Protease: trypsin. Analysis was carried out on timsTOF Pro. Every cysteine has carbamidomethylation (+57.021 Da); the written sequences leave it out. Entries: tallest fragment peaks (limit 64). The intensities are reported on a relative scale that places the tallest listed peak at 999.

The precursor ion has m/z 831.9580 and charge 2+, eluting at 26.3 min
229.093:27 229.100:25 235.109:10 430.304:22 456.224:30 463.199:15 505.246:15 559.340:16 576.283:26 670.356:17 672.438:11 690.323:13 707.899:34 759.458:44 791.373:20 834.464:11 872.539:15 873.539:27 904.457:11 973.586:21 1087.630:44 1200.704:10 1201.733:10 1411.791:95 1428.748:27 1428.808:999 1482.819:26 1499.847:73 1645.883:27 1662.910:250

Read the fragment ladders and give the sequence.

Precursor m/z = 831.9580, charge = 2+, neutral mass = 1661.901 Da.

y ions: C-terminus first, starting mass water plus a proton (19.018):
y? 430.304: +411.286 = a gap, not read here
y? 559.340: +129.036 = E
y? 672.438: +113.098 = L/I
y? 759.458: +87.020 = S
y? 872.539: +113.081 = L/I
y? 973.586: +101.047 = T
y? 1087.630: +114.044 = N
y? 1200.704: +113.074 = L/I
y? 1428.808: +228.104 = tentatively D + L/I, or E + V, or M + P, or N + N, order unknown
y? 1499.847: +71.039 = A
MH+ minus the last y ion: 163.06 = Y

With a proton (1.007) as the starting point, the b ladder from the N-terminus reads:
b2 235.109: +234.102 = tentatively A + Y, or F + S, or H + P, order unknown
b4 463.199: +228.090 = tentatively M + P, or N + N, order unknown
b5 576.283: +113.084 = L/I
b6 690.323: +114.040 = N
b7 791.373: +101.050 = T
b8 904.457: +113.084 = L/I

From these steps alone: YA(228.090 Da)LNTLSLE(411.286 Da). L = Leu or Ile.

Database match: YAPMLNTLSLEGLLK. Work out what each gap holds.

Gap 228.090 -> PM (228.093)
Gap 411.286 -> GLLK (411.285)
Its calculated mass is 1661.906 Da, and the precursor gives 1661.901.

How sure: high
Labelled peaks:
m/z 430.304: y_4
m/z 559.340: y_5
m/z 672.438: y_6
m/z 759.458: y_7
m/z 872.539: y_8
m/z 973.586: y_9
m/z 1087.630: y_10
m/z 1200.704: y_11
m/z 1428.808: y_13
m/z 1499.847: y_14
m/z 235.109: b_2
m/z 463.199: b_4
m/z 576.283: b_5
m/z 690.323: b_6
m/z 791.373: b_7
m/z 904.457: b_8
m/z 1411.791: y_13-NH3
m/z 1482.819: y_14-NH3
m/z 1662.910: parent
m/z 229.100: internal-PM
m/z 456.224: internal-PMLN
m/z 670.356: internal-PMLNTL